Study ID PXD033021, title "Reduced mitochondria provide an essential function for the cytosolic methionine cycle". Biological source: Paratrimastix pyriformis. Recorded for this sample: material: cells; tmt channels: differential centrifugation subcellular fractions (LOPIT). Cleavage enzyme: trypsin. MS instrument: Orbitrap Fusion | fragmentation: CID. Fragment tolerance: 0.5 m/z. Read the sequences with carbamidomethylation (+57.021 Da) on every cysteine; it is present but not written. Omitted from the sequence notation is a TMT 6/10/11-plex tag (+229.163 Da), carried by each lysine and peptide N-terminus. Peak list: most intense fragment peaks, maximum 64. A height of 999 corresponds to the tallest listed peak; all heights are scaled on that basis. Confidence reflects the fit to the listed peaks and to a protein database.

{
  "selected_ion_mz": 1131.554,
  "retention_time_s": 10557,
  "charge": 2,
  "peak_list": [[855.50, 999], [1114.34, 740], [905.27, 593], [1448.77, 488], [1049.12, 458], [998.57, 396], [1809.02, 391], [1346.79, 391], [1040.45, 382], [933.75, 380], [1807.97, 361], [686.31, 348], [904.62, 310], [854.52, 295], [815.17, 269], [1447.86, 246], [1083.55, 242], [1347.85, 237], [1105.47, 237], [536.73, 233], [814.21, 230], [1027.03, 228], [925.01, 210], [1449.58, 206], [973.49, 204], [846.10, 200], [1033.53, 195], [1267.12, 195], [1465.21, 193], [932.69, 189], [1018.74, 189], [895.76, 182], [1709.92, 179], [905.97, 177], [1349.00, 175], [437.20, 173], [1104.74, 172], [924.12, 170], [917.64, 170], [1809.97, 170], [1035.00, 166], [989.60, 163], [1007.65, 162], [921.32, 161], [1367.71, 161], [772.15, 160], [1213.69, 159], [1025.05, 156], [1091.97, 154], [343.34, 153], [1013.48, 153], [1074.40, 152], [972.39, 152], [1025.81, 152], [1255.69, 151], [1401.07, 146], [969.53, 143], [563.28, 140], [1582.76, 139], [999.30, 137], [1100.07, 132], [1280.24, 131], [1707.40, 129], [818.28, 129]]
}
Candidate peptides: {"IEDVQGTTCLTNFVGMTF": 0.90}
Modifications: only the fixed ones; Elemental formula: C96[13C]4H157N22[15N]O32S2; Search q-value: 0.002; Species: Paratrimastix pyriformis
Fragment ions: 343.34 (b(1)); 437.20 (y(4)-H2O); 686.31 (b(4)); 854.52 (b(6)-NH3); 972.39 (b(7)); 1346.79 (b(10)); 1347.85 (b(10) M+1); 1447.86 (b(11)); 1448.77 (y(13)); 1449.58 (y(13) M+1); 1807.97 (b(14)); 1809.02 (b(14) M+1)